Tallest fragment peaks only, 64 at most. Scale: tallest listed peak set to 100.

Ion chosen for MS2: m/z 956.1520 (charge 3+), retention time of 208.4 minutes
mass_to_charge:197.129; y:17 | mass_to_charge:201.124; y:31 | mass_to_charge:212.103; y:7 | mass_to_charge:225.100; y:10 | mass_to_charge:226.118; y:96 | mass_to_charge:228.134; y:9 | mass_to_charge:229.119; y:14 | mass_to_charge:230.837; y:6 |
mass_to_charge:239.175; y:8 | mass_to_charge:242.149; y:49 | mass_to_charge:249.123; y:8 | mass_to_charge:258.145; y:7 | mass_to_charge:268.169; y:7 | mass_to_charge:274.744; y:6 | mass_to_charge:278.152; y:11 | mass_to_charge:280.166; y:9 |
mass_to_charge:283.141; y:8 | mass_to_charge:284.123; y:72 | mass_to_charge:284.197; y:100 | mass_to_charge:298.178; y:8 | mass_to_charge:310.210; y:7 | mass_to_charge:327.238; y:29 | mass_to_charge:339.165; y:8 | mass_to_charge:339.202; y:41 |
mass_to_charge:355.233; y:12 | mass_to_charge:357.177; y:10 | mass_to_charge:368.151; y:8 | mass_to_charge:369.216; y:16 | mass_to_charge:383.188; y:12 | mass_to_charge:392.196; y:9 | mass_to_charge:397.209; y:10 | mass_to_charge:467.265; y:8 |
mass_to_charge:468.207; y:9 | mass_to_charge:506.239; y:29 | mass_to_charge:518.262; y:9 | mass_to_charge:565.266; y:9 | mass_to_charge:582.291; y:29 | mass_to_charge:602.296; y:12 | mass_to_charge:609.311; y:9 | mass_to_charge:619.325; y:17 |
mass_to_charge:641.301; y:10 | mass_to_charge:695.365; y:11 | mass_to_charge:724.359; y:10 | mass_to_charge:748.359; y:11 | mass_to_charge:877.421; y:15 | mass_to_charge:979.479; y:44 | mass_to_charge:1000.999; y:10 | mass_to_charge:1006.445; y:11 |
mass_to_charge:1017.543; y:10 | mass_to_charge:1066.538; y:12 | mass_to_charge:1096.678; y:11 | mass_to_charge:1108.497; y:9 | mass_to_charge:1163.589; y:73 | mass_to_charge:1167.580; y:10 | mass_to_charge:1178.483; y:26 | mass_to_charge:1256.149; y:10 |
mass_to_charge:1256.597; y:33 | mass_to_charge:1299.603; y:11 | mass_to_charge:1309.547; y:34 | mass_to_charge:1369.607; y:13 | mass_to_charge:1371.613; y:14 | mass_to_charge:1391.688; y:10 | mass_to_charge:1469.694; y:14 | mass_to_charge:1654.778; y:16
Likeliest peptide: LGLAPQIQDLYGKVDFTEEEINNMK with an M+1 precursor
Confidence: 0.75
Not ruled out: LGLAPQ(deam)IQDLYGKVDFTEEEINNMK (0.05); LGLAPQIQ(deam)DLYGKVDFTEEEINNMK (0.05)
From protein: Ras GTPase-activating-like protein IQGAP1 (IQGAP1, P46940)
Residues: 162-186
Peaks accounted for under the best match: 278.152 is y2 | 392.196 is y3 | 506.239 is y4 | 619.325 is y5 | 748.359 is y6 | 877.421 is y7 | 1006.445 is y8 | 1369.607 is y11 | 284.197 is b3 | 355.233 is b4 | 602.296 is y5-17 | 327.238 is a4

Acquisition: Sample: Homo sapiens. Sample conditions: material: colon mucosa biopsy; clinical group: rheumatoid arthritis, gastrointestinal healthy; method: label-free LC-MS/MS, Q Exactive Plus, positive DDA. Proteins were digested with trypsin. MS2 fragmentation method: HCD.